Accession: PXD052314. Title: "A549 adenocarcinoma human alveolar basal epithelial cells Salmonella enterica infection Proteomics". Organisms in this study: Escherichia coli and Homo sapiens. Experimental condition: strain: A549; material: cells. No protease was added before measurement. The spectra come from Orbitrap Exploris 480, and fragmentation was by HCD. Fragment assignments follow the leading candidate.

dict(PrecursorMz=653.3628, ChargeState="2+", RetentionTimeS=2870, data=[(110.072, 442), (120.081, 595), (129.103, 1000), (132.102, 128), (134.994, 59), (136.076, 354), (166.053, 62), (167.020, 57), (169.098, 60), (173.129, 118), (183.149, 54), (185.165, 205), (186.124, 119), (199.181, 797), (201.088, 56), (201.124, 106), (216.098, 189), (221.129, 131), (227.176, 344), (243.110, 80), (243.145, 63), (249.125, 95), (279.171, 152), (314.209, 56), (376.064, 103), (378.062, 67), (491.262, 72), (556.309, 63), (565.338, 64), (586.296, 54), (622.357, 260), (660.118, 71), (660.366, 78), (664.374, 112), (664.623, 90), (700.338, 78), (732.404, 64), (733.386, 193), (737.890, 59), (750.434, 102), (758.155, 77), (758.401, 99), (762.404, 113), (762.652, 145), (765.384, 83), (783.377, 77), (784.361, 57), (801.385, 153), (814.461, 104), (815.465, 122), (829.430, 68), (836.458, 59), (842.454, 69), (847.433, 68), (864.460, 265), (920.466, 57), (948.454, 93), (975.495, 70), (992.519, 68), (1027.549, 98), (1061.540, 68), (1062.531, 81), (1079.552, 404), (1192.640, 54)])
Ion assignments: y1 +I (132.102), y2 +F (279.171), y5 +GKT (565.338), y6 +G (622.357), y8 +NQ (864.460), y9 +Q (992.519), y10 +S (1079.552), y11 +L (1192.640), b2 +LL (227.176), b3 +S (314.209), b5 +QN (556.309), b10 (1027.549), y7-18 (732.404), y7-17 (733.386), y8-17 (847.433), y9-17 (975.495), y10-18 (1061.540), y10-17 (1062.531), a2 (199.181), internal LS-28 (173.129), internal GK (186.124), internal LS (201.124), internal SQ (216.098), internal TF-28 (221.129), internal QN (243.110), internal GGK (243.145), internal TF (249.125), imm. F (120.081)
Ranking:
* LLSQNQGGKTFI - 99%
Modified residues: none | Theoretical neutral mass: 1304.7089 Da | Error: +1.7 ppm | Matched intensity: 51% | Cleavages seen: 9 of 11 | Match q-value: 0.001 | Protein: Glutathione S-transferase P (GSTP1, P09211) | Taxon: Homo sapiens | Observed mass: 1304.711 Da